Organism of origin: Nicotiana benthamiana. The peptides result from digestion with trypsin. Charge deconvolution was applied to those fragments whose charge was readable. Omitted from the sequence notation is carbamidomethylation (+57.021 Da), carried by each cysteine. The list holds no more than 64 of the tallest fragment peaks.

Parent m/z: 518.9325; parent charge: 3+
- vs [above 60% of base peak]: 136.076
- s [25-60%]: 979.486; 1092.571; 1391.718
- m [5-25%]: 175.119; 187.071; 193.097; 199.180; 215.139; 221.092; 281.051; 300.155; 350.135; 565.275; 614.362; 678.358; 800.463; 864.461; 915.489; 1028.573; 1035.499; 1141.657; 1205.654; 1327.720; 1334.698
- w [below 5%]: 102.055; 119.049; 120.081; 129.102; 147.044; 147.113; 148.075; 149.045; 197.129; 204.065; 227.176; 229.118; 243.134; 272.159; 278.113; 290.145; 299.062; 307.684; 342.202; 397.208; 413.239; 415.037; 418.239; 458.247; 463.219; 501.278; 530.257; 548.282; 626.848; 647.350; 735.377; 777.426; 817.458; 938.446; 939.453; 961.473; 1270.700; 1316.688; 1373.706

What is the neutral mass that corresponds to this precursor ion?
With 1.00728 as the proton mass, (m/z − 1.00728) × 3 = 1553.776 Da.

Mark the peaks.
y1 +R 175.119
y2 +D 290.145
y3 +K 418.239
y4 +M[Oxidation] 565.275
y5 +I 678.358
y6 +V 777.426
y7 +S 864.461
y8 +D 979.486
y9 +I 1092.571
y10 +I 1205.654
y11 +E 1334.698
y12 +G 1391.718
b2 +YG 221.092
b3 +E 350.135
b4 +I 463.219
y4-CH4SO 501.278
y5-CH4SO 614.362
y7-CH4SO 800.463
y8-CH4SO 915.489
y8-H2O 961.473
y9-CH4SO 1028.573
y10-CH4SO 1141.657
y11-CH4SO 1270.700
y11-H2O 1316.688
y12-CH4SO 1327.720
y12-H2O 1373.706
a2 193.097
internal-GE 187.071
internal-II-CO 199.180
internal-EI-CO 215.139
internal-II 227.176
internal-ID 229.118
internal-EI 243.134
internal-GEI 300.155
internal-IID 342.202
internal-GEII 413.239
imm(E) 102.055
imm(Y) 136.076

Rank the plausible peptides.
YGEIIDSVIM[Oxidation]KDR
Probability correct: 99%

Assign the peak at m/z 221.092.
The peak at m/z 221.092 belongs to b2, i.e. the first 2 residues (YG), charge 1+.

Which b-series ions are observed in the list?
b2, b3 and b4.

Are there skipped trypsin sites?
Missed sites: 1, after K11.